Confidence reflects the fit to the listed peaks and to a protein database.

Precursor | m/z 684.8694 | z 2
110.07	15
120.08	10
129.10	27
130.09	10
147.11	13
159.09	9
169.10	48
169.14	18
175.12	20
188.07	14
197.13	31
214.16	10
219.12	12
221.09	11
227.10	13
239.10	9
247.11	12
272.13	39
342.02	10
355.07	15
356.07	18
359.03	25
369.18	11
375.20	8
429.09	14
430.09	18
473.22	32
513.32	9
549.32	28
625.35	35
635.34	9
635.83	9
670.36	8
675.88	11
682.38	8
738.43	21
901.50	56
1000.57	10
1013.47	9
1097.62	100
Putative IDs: {"VD(cam)PVYIHLAER": 0.80, "(cam)-VDPVYIHLAER": 0.10}
Protein match: Acetyl-CoA carboxylase 1 (ACACA, Q13085)
Position in protein: 2140-2150
Taxon: Homo sapiens
Neutral mass: 1367.724 Da
Annotated peaks, assuming the first: 1097.62 [y9] | 901.50 [y7] | 272.13 [b2] | 625.35 [y5] | 197.13 [int PV] | 549.32 [y9^2] | 738.43 [y6] | 175.12 [y1] | 169.14 [int PV-CO] | 110.07 [imm H] | 369.18 [b3] | 1000.57 [y8] | 635.34 [y10^2] | 375.20 [y3]

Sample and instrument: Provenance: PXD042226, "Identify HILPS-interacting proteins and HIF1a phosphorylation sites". In terms of species, the sample is from Homo sapiens. The digest was prepared with trypsin. The instrument was Q Exactive, and the fragmentation method was HCD.